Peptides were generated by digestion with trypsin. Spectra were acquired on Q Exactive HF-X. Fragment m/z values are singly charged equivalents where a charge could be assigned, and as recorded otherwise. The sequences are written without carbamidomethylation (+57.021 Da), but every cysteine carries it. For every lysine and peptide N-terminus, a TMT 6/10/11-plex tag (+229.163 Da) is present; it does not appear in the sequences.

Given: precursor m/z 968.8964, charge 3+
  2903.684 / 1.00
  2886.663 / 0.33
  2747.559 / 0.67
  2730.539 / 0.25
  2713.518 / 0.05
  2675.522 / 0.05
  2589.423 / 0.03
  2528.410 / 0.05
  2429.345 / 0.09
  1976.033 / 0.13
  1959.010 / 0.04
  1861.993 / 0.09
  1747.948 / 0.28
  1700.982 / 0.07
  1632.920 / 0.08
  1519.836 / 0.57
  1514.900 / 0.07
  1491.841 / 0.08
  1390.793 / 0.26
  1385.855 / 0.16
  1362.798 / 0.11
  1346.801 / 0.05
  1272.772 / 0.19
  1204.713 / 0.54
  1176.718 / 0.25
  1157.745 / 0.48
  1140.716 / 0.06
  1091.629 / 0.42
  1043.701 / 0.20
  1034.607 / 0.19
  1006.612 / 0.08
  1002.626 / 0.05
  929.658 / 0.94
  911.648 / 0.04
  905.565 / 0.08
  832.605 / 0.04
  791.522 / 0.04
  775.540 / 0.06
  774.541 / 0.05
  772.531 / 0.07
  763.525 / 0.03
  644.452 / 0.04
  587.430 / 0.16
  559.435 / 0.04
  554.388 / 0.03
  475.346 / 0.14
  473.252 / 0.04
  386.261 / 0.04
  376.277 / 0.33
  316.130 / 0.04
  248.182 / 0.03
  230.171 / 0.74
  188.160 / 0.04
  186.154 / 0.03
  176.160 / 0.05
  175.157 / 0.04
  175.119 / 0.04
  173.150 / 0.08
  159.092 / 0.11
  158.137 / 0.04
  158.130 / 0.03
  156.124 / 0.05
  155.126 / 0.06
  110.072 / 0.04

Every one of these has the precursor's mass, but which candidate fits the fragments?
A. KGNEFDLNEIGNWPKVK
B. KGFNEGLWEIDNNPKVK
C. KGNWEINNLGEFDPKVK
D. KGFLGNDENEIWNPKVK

Select B (KGFNEGLWEIDNNPKVK).

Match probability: 99%
Fragment matches:
| m/z | ion |
|---|---|
| 159.092 | Imm-W |
| 230.171 | tag ion |
| 316.130 | internal-WE |
| 376.277 | y1 |
| 475.346 | y2 |
| 554.388 | internal-PKV |
| 559.435 | a1 |
| 587.430 | b1 |
| 644.452 | b2 |
| 763.525 | a3 |
| 791.522 | b3 |
| 832.605 | y3 |
| 905.565 | b4 |
| 911.648 | y4-H2O |
| 929.658 | y4 |
| 1006.612 | a5 |
| 1034.607 | b5 |
| 1043.701 | y5 |
| 1091.629 | b6 |
| 1140.716 | y6-NH3 |
| 1157.745 | y6 |
| 1176.718 | a7 |
| 1204.713 | b7 |
| 1272.772 | y7 |
| 1362.798 | a8 |
| 1385.855 | y8 |
| 1390.793 | b8 |
| 1491.841 | a9 |
| 1514.900 | y9 |
| 1519.836 | b9 |
| 1632.920 | b10 |
| 1700.982 | y10 |
| 1747.948 | b11 |
| 1861.993 | b12 |
| 1959.010 | b13-NH3 |
| 1976.033 | b13 |